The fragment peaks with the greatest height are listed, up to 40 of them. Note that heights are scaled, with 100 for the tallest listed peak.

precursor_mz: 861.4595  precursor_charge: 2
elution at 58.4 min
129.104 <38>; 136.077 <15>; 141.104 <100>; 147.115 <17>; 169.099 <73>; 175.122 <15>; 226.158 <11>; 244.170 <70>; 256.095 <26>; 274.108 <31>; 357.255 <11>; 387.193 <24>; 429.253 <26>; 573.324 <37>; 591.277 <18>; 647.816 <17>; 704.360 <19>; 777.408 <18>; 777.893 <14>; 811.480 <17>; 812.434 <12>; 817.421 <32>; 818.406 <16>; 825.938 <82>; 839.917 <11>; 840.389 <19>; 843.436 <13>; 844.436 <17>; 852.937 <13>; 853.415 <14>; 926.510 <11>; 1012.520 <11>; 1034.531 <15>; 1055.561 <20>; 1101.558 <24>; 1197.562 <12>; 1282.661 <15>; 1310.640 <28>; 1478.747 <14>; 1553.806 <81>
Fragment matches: 147.12 (y_1 +K), 244.17 (y_2 +P), 357.26 (y_3 +L), 811.48 (y_7), 926.51 (y_8 +D), 1055.56 (y_9 +E), 1282.66 (y_11 +NI), 1553.81 (y_14 +PSS), 777.41 (y_14(2+)), 825.94 (y_15(2+) +P), 169.10 (b_2 +AP), 1478.75 (b_14), 129.10 (y_1-H2O), 226.16 (y_2-H2O), 817.42 (y_15-NH3(2+)), 141.10 (a_2), 852.94 (prec-NH3(2+))
Proposed sequence: APPSSNIEDFHGLLPK - 99%
Mods: none; Precursor error: +15.1 ppm; Matched intensity: 59%; Bond coverage: 9 of 15; Protein match: Matrin-3 (MATR3, P43243); Location: 272-287; Taxon: Homo sapiens; Measured neutral mass: 1720.904 Da

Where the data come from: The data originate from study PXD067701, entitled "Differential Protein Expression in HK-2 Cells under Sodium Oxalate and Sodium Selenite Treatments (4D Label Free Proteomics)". Species of origin: Homo sapiens. Sample conditions: strain: HK-2; material: cells. The proteins were cleaved with trypsin. Precursors were fragmented using HCD; instrument: Q Exactive.